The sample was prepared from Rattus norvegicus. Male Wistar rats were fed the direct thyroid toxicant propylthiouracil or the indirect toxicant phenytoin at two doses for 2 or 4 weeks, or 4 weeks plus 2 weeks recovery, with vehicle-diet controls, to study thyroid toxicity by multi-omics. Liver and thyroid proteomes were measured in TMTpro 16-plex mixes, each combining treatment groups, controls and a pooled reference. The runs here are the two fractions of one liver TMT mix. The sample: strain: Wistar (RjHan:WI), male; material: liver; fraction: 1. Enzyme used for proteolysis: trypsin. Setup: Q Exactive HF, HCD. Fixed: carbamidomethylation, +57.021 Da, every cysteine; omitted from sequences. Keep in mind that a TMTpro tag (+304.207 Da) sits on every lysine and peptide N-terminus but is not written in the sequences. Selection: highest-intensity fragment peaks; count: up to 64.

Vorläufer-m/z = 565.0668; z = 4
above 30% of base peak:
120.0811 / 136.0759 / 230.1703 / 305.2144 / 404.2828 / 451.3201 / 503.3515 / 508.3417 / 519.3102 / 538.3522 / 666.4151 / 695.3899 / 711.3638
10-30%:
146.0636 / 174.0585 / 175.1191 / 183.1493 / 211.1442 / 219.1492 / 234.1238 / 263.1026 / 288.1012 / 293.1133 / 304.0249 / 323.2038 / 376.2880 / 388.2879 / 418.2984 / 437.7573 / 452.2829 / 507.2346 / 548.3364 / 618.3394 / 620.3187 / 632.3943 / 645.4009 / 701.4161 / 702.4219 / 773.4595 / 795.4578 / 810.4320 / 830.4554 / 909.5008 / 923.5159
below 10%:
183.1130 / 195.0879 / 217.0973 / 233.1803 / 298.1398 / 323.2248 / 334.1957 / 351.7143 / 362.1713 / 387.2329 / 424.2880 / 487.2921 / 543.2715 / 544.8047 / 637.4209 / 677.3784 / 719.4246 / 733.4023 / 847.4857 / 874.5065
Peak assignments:
451.3201: y1 +K
508.3417: y2 +G
645.4009: y3 +H
323.2038: y3 2+
702.4219: y4 +G
351.7143: y4 2+
773.4595: y5 +A
387.2329: y5 2+
874.5065: y6 +T
437.7573: y6 2+
487.2921: y7 2+ +V
544.8047: y8 2+ +D
618.3394: y9 2+ +F
404.2828: b1 +V
503.3515: b2 +V
666.4151: b3 +Y
795.4578: b4 +E
923.5159: b6 +AG
376.2880: a1
195.0879: internal-GH
263.1026: internal-FD
293.1133: internal-YE
362.1713: internal-VFD
120.0811: Imm-F
136.0759: Imm-Y
305.2144: intact tag
Best candidate: VVYEAGVFDVTAGHGK
Match probability: 0.99
Calculated mass: 2256.2400 Da | Mass error: -0.8 ppm | Cleavages seen: 14 of 15 | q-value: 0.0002